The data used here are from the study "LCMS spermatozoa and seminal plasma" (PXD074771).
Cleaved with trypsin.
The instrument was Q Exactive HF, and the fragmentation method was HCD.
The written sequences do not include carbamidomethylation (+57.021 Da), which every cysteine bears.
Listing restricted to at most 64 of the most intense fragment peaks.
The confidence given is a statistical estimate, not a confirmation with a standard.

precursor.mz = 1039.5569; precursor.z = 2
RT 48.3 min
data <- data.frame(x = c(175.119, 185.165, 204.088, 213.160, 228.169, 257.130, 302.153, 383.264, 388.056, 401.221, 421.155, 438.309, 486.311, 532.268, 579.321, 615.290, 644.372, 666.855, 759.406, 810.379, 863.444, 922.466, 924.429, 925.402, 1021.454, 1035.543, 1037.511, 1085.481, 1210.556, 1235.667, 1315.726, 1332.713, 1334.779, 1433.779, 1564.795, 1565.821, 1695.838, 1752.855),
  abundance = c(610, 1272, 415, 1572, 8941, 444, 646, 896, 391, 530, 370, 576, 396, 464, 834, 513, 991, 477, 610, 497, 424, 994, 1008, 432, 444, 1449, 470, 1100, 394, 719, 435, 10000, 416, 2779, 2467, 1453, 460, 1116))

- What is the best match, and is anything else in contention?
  {"VILGMMTPTVLYDVQELR": "99%"}

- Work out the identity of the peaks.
  y11 = 1332.713, y12 = 1433.779, y13 = 1564.795, b2 = 213.160, y8 = 1035.543, a2 = 185.165, y15 = 1752.855, y7 = 922.466, y5 = 644.372, b4 = 383.264, y10 = 1235.667, internal LGM = 302.153, y1 = 175.119, y6 = 759.406, y11 2+ = 666.855, y14 = 1695.838, internal GMMT = 421.155

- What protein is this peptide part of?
  Annexin (ANXA4, F6S9R7), residues 81 to 98.

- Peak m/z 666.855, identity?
  Ion y11 2+ is the peak at m/z 666.855: the last 11 residues (PTVLYDVQELR), charge 2+.

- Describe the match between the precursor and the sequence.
  Calculated m/z 1039.5549 implies an error of +2.0 ppm.